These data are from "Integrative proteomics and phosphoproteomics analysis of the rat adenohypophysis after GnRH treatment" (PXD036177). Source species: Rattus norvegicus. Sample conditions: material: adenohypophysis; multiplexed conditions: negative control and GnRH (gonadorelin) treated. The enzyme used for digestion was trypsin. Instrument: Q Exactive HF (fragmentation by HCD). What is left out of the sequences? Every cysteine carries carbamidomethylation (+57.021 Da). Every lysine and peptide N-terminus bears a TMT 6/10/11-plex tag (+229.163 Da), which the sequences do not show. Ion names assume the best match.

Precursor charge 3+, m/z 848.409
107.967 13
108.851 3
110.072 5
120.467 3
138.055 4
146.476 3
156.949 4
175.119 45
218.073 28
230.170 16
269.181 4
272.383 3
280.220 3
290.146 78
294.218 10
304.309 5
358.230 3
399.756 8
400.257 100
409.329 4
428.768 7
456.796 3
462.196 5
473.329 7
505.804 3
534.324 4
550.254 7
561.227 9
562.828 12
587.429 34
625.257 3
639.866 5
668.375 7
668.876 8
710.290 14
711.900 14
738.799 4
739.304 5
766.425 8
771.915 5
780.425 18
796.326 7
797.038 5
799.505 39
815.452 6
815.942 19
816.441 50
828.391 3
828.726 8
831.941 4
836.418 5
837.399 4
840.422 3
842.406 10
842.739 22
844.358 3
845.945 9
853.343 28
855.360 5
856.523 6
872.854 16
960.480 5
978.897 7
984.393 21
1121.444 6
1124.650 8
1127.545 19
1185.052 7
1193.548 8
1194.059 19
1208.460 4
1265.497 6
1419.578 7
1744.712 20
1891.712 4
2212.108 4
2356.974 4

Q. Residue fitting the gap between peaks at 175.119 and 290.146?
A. The step is 115.027; aspartate (D) has residue mass 115.027 and matches it.

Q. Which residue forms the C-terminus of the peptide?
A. Arginine (R).

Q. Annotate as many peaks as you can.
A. 175.119 = y(1) +R; 290.146 = y(2) +D; 462.196 = y(4) +GD; 625.257 = y(5) +Y; 739.304 = y(6) +N; 796.326 = y(7) +G; 853.343 = y(8) +G; 984.393 = y(9) +M; 1121.444 = y(10) +H; 561.227 = y(10)^2+; 1208.460 = y(11) +S; 1265.497 = y(12) +G; 1419.578 = y(14) +PG; 710.290 = y(14)^2+; 738.799 = y(15)^2+ +G; 844.358 = y(18)^2+ +PGG; 1744.712 = y(19) +G; 872.854 = y(19)^2+; 978.897 = y(21)^2+ +PD; 587.429 = b(1) +K; 294.218 = b(1)^2+; 799.505 = b(3) +PD; 400.257 = b(3)^2+; 856.523 = b(4) +G; 428.768 = b(4)^2+; 505.804 = b(6)^2+ +PG; 534.324 = b(7)^2+ +G; 1124.650 = b(8) +G; 562.828 = b(8)^2+; 639.866 = b(10)^2+ +PG; 668.375 = b(11)^2+ +G; 711.900 = b(12)^2+ +S; 780.425 = b(13)^2+ +H; 845.945 = b(14)^2+ +M; 1127.545 = b(20)^2+; 1185.052 = b(21)^2+ +D; 771.915 = b(13)-NH3^2+; 842.406 = parent-H2O^3+; 842.739 = parent-NH3^3+; 110.072 = H immonium; 230.170 = whole tag; 668.876 = b(11)^2+ M+1

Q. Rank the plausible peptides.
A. {"KPDGPGGGPGGSHMGGNYGDDR": 0.99}

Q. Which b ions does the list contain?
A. b1, b3, b4, b6, b7, b8, b10, b11, b12, b13, b14, b20 and b21.